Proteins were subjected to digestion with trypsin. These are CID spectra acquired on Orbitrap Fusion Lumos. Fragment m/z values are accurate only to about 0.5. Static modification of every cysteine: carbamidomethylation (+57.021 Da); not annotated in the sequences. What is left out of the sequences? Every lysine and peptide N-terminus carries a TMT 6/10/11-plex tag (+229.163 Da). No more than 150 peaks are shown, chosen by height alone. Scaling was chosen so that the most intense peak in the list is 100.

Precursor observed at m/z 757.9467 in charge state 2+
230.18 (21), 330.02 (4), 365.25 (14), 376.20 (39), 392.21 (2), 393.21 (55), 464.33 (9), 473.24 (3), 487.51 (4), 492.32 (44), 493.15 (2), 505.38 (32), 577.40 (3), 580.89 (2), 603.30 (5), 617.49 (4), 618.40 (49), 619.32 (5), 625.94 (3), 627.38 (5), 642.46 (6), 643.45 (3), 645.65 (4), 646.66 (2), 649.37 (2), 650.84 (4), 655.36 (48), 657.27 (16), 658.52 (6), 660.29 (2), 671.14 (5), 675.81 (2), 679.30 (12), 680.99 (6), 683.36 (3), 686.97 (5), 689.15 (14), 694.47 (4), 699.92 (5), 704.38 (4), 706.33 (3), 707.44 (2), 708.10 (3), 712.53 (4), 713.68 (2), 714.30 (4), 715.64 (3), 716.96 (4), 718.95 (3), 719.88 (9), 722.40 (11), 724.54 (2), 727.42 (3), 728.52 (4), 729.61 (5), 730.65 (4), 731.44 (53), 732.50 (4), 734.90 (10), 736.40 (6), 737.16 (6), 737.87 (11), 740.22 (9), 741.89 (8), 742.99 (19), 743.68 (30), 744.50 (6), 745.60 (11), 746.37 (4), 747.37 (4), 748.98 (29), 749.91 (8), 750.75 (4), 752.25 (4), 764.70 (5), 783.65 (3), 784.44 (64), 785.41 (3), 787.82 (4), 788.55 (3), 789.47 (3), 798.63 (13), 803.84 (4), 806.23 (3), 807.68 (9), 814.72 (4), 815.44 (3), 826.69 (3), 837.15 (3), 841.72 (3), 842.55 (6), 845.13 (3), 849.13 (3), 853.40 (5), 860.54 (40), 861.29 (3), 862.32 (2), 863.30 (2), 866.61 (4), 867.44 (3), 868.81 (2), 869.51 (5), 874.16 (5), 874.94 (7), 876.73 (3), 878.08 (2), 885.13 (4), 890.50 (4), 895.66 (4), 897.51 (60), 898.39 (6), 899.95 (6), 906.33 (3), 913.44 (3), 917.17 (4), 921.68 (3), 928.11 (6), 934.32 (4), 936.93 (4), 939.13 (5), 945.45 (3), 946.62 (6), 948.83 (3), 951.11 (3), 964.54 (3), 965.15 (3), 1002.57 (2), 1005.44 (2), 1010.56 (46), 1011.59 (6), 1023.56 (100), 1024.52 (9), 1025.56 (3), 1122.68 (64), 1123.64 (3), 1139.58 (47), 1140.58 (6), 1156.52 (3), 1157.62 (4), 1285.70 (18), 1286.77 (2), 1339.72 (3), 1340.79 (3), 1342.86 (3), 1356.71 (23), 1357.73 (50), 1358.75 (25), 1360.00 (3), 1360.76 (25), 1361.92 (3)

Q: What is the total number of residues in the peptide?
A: The peptide has 8 residues.

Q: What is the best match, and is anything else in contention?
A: YVYELLEK
Confidence: almost certain
Lower-ranked matches: none in contention

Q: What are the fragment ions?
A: 376.20 = y1, 505.38 = y2, 618.40 = y3, 731.44 = y4, 860.54 = y5, 1023.56 = y6, 1122.68 = y7, 393.21 = b1, 492.32 = b2, 655.36 = b3, 784.44 = b4, 897.51 = b5, 1010.56 = b6, 1139.58 = b7, 842.55 = y5-H2O, 365.25 = a1, 464.33 = a2, 627.38 = a3, 748.98 = precursor-H2O 2+, 493.15 = b2 isotope, 619.32 = y3 isotope, 732.50 = y4 isotope, 785.41 = b4 isotope, 898.39 = b5 isotope, 1011.59 = b6 isotope, 1024.52 = y6 isotope, 1123.64 = y7 isotope, 1140.58 = b7 isotope